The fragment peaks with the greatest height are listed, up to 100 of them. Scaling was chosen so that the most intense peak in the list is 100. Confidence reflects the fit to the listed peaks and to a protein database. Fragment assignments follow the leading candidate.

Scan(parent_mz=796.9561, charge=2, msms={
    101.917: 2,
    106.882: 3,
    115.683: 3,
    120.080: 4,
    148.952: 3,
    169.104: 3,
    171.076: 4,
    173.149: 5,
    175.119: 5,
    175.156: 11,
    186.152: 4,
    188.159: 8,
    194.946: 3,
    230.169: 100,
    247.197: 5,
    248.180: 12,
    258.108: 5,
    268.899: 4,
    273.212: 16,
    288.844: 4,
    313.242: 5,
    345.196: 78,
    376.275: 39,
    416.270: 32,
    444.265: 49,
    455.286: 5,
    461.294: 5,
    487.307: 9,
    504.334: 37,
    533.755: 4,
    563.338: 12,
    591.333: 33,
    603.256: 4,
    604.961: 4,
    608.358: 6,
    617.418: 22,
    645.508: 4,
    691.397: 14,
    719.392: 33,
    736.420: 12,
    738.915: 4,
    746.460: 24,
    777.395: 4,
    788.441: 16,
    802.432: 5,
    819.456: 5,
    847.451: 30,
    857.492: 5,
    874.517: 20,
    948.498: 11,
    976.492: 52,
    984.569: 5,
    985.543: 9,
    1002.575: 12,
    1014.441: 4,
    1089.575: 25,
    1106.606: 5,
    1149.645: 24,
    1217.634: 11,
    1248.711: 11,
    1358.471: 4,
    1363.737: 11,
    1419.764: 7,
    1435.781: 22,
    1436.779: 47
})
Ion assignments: 376.275 [y1 +K[TMT6plex]] | 504.334 [y2 +Q] | 617.418 [y3 +I] | 746.460 [y4 +E] | 874.517 [y5 +Q] | 1002.575 [y6 +Q] | 1149.645 [y7 +F] | 1248.711 [y8 +V] | 345.196 [b1 +[TMT6plex]-D] | 444.265 [b2 +V] | 591.333 [b3 +F] | 719.392 [b4 +Q] | 847.451 [b5 +Q] | 976.492 [b6 +E] | 1089.575 [b7 +I] | 1217.634 [b8 +Q] | 487.307 [y2-NH3] | 857.492 [y5-NH3] | 984.569 [y6-H2O] | 985.543 [y6-NH3] | 416.270 [a2] | 563.338 [a3] | 691.397 [a4] | 819.456 [a5] | 948.498 [a6] | 788.441 [prec-NH3^2] | 258.108 [int QE] | 120.080 [immonium F] | 230.169 [intact tag]
Potential peptides:
- [TMT6plex]-DVFQQEIQK[TMT6plex]: 0.99
Elemental formula: C66[13C]8H119N15[15N]2O21 | Theoretical neutral mass: 1591.8976 Da | Matched intensity: 74% | Backbone bonds with an ion: 8 of 8 | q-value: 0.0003 | Source protein: A-kinase anchor protein 9 (Akap9, Q70FJ1) | Residues: 2041-2049 | Precursor neutral mass: 1591.898 Da | Residues whose order the peaks leave open: none

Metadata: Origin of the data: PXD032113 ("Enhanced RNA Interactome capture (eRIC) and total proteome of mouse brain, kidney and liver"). The sample was prepared from Mus musculus. Sample conditions: strain: C57BL/6J; genotype: wild type. The enzyme used for digestion was trypsin. Run on Orbitrap Fusion Lumos.